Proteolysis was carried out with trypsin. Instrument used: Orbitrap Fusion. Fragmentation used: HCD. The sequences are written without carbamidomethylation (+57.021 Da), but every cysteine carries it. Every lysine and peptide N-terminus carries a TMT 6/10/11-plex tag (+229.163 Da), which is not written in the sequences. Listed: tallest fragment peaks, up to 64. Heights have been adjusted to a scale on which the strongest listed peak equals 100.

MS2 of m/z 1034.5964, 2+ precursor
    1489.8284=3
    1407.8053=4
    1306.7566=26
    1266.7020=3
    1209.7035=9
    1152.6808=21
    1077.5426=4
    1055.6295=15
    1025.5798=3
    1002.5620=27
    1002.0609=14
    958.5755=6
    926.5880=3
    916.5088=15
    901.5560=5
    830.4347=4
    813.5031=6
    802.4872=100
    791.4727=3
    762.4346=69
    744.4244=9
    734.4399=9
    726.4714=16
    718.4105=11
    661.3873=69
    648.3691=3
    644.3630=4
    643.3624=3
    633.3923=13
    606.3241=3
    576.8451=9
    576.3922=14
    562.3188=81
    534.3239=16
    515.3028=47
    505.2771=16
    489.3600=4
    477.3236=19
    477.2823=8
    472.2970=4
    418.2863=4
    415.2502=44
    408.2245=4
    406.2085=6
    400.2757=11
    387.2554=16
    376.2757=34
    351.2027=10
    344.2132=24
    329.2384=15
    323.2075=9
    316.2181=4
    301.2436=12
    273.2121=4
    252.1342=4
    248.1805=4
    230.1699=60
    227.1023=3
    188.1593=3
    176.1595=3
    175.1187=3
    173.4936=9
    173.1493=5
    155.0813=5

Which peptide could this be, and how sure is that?
1. NAFVTPGPPGVPEVTK - 99%

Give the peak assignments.
| m/z | ion |
|---|---|
| 376.2757 | y1 |
| 477.3236 | y2 |
| 576.3922 | y3 |
| 802.4872 | y5 |
| 901.5560 | y6 |
| 958.5755 | y7 |
| 1055.6295 | y8 |
| 1152.6808 | y9 |
| 576.8451 | y9++ |
| 1209.7035 | y10 |
| 1306.7566 | y11 |
| 1407.8053 | y12 |
| 344.2132 | b1 |
| 415.2502 | b2 |
| 562.3188 | b3 |
| 661.3873 | b4 |
| 762.4346 | b5 |
| 916.5088 | b7 |
| 1266.7020 | b11 |
| 644.3630 | b4-NH3 |
| 744.4244 | b5-H2O |
| 316.2181 | a1 |
| 387.2554 | a2 |
| 534.3239 | a3 |
| 633.3923 | a4 |
| 734.4399 | a5 |
| 155.0813 | internal PG |
| 227.1023 | internal PE |
| 252.1342 | internal PGP |
| 351.2027 | internal PPGV |
| 406.2085 | internal PGPPG |
| 505.2771 | internal PGPPGV |
| 230.1699 | intact tag |

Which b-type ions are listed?
b1, b2, b3, b4, b5, b7 and b11.

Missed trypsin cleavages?
None were missed.

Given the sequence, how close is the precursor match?
Calc. m/z 1034.5958, error +0.6 ppm.

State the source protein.
Titin (A0A480SN35), residues 21836 to 21851; the same sequence is also encoded elsewhere (other genes: 18).